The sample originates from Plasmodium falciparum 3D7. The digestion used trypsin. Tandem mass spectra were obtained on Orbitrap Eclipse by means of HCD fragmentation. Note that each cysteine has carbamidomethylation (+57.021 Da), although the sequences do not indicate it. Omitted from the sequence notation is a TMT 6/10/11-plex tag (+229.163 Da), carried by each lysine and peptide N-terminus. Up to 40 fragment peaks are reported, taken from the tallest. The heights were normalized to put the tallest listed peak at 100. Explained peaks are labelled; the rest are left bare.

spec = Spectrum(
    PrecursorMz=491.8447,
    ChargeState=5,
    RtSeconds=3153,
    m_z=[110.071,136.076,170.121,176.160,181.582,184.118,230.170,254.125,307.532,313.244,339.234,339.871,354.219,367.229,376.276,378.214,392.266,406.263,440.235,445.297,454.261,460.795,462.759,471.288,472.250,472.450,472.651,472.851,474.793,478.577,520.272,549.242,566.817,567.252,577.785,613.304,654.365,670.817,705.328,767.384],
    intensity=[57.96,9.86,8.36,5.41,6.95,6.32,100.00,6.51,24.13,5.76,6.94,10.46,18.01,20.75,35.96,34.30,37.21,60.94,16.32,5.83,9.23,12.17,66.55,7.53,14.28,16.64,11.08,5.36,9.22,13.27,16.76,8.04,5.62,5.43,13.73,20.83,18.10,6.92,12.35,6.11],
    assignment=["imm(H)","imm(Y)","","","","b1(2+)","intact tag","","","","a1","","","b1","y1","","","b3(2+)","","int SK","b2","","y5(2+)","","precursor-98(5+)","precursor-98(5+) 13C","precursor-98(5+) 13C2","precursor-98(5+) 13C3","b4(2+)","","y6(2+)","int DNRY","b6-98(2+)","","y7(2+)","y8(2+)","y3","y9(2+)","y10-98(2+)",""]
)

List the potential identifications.
HSKHS[+79.9663]DADDNRYDK
Certainty: 99%

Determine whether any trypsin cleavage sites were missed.
Uncut after K3 and R11; total 2.

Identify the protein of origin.
Pre-mRNA-processing-splicing factor 8, putative (PF3D7_0405400, Q8I1X5), residues 759 to 772.

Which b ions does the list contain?
b1, b2, b3 and b4.

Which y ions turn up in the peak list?
y1, y3, y5, y6, y7, y8 and y9.